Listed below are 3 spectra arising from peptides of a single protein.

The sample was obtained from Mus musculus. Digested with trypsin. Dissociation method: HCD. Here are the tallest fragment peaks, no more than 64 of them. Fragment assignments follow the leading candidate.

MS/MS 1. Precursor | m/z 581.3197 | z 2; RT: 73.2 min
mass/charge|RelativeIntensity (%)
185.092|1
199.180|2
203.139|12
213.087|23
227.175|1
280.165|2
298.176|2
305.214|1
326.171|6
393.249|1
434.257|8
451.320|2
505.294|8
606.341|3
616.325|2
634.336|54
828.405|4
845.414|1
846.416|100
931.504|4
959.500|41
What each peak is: 203.139 = y2, 434.257 = b1, 505.294 = b2, 634.336 = b3, 846.416 = b5, 959.500 = b6, 616.325 = b3-H2O, 828.405 = b5-H2O, 606.341 = a3, 931.504 = a6, 185.092 = int PD-CO, 199.180 = int LL-CO, 213.087 = int PD, 227.175 = int LL, 326.171 = int PDL, 305.214 = cleaved tag
Likeliest peptide: [TMTpro]-EAEPDLLA
Confidence: near certain

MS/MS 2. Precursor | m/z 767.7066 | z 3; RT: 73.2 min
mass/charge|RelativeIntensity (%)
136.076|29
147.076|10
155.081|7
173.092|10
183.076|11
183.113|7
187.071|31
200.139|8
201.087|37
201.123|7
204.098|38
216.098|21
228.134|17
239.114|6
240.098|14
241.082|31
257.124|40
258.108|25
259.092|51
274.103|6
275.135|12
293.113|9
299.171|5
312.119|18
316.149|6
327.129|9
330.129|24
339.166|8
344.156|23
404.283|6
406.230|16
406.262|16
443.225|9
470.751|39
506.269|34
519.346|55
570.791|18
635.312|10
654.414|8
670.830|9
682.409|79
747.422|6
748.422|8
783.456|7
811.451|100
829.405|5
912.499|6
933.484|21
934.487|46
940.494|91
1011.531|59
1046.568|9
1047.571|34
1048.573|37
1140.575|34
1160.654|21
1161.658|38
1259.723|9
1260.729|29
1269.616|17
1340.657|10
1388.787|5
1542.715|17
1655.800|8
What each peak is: 204.098 = y2, 406.262 = b1, 519.346 = b2, 682.409 = b3, 811.451 = b4, 940.494 = b5, 1011.531 = b6, 1140.575 = b7, 1269.616 = b8, 1340.657 = b9, 1542.715 = b11, 1655.800 = b12, 187.071 = y2-NH3, 654.414 = a3, 783.456 = a4, 912.499 = a5, 173.092 = int EA-CO, 183.076 = int EA-H2O, 183.113 = int IS-H2O, 200.139 = int QV-CO, 201.087 = int EA, 201.123 = int IS, 216.098 = int SQ, 228.134 = int QV, 241.082 = int EE-H2O, 257.124 = int QQ, 259.092 = int EE, 274.103 = int ASD, 293.113 = int YE, 299.171 = int QVA, 312.119 = int EEA-H2O, 316.149 = int SDI, 330.129 = int EEA, 344.156 = int SQQ, 443.225 = int SQQV, 136.076 = Imm-Y
Likeliest peptide: [TMTpro]-TLYEEAEEASDISQQVAN
Confidence: near certain

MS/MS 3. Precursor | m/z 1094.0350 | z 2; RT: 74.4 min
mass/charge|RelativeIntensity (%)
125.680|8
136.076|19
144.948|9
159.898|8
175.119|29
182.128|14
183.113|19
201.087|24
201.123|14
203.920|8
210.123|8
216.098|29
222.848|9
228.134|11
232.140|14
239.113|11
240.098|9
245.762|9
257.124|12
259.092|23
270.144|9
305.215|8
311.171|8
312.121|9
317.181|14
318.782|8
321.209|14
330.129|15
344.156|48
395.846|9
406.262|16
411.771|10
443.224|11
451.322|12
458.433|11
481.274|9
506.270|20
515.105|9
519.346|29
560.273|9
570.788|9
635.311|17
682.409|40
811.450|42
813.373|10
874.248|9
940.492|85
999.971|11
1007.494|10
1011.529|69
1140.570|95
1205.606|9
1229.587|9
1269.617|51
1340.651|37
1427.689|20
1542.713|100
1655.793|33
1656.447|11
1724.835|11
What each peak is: 317.181 = y3, 406.262 = b1, 519.346 = b2, 682.409 = b3, 811.450 = b4, 940.492 = b5, 1011.529 = b6, 1140.570 = b7, 1269.617 = b8, 1340.651 = b9, 1427.689 = b10, 1542.713 = b11, 1655.793 = b12, 183.113 = int IS-H2O, 201.087 = int EA, 201.123 = int IS, 216.098 = int SQ, 228.134 = int QV, 257.124 = int QQ, 259.092 = int EE, 312.121 = int EEA-H2O, 330.129 = int EEA, 344.156 = int SQQ, 443.224 = int SQQV, 136.076 = Imm-Y, 305.215 = cleaved tag
Likeliest peptide: [TMTpro]-TLYEEAEEASDISQQVA
Confidence: near certain

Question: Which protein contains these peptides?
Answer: Neurochondrin (Ncdn, Q9Z0E0).

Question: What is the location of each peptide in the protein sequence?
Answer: EAEPDLLA (213-220), TLYEEAEEASDISQQVA (427-443), TLYEEAEEASDISQQVAN (427-444).

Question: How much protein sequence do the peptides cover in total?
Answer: Sequence coverage: 26/729 residues, 4%.